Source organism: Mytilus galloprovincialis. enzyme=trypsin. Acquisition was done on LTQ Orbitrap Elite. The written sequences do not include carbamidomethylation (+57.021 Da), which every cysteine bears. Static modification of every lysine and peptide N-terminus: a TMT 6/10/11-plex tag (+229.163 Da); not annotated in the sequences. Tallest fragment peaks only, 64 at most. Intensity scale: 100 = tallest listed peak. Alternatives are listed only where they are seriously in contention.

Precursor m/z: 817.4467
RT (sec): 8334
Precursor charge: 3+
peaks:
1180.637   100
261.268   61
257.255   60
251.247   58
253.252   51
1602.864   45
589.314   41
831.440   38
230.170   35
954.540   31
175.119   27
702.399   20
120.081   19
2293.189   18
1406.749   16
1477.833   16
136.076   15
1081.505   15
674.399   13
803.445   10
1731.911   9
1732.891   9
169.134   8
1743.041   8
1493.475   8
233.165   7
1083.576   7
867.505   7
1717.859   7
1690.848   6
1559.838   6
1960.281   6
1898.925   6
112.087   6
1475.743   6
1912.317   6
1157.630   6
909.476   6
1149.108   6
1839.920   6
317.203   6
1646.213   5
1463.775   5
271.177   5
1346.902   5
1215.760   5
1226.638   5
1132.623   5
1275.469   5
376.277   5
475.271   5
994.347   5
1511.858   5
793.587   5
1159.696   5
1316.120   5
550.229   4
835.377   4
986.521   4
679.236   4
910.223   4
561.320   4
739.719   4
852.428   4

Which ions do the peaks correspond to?
y1 at 175.119, y7 at 867.505, y8 at 954.540, y9 at 1083.576, y10 at 1180.637, b1 at 317.203, b3 at 475.271, b4 at 589.314, b5 at 702.399, b6 at 831.440, y2-NH3 at 271.177, y12-NH3 at 1406.749, y14-NH3 at 1602.864, y15-NH3 at 1731.911, a4 at 561.320, a5 at 674.399, a6 at 803.445, R-NH3 immonium at 112.087, F immonium at 120.081, Y immonium at 136.076, tag ion at 230.170

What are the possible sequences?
{"STGNIEPVSRPESGVYLFIR": "99%"}

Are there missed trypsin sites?
The peptide contains none.